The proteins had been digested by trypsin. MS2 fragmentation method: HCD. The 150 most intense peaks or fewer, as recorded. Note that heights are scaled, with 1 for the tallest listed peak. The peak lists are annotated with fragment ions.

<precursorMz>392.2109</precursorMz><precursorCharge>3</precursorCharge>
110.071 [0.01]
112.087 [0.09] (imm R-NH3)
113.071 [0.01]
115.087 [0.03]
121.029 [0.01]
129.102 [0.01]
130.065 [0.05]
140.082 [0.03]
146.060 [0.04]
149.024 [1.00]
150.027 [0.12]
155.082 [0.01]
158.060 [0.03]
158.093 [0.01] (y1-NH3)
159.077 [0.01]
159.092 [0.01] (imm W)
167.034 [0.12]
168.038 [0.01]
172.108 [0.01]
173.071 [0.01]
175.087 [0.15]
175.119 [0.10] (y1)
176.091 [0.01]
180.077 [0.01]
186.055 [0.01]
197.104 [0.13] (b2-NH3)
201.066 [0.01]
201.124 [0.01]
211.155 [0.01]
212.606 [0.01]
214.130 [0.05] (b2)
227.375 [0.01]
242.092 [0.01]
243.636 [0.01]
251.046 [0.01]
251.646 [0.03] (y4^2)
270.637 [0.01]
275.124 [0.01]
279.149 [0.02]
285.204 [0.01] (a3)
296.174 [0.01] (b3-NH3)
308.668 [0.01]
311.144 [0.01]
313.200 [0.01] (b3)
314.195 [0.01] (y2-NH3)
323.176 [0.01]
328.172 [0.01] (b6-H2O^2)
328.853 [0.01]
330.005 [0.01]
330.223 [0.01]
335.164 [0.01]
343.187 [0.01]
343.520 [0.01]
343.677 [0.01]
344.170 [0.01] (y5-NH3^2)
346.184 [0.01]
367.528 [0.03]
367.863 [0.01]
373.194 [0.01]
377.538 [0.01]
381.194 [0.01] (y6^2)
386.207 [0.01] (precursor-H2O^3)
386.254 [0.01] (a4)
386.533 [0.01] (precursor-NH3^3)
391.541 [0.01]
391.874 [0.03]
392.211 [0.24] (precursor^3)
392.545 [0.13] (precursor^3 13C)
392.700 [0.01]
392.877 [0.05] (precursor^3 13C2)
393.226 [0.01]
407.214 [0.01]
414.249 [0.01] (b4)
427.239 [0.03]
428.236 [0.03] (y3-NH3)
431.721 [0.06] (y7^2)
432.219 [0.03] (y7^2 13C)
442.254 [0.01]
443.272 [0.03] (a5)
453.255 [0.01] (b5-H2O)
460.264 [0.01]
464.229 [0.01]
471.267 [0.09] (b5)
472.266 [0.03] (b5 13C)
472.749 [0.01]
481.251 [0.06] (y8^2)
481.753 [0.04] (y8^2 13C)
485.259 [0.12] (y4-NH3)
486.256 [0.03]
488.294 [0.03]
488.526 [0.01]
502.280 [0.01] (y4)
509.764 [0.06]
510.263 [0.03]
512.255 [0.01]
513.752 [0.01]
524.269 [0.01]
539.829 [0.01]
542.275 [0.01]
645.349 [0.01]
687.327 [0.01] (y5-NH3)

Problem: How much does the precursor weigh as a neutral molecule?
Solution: Result 1173.611 Da; calc: (m/z − 1.00728) × 3.

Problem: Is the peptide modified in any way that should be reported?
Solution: Yes, the peptide is modified: oxidation on W6.

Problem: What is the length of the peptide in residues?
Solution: 10 residues.

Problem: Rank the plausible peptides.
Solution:
1. GRVTGW(+15.99)GNRR (very likely, 90%)

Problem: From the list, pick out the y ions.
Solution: y1, y4, y6, y7 and y8.

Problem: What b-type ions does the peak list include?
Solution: b2, b3, b4 and b5.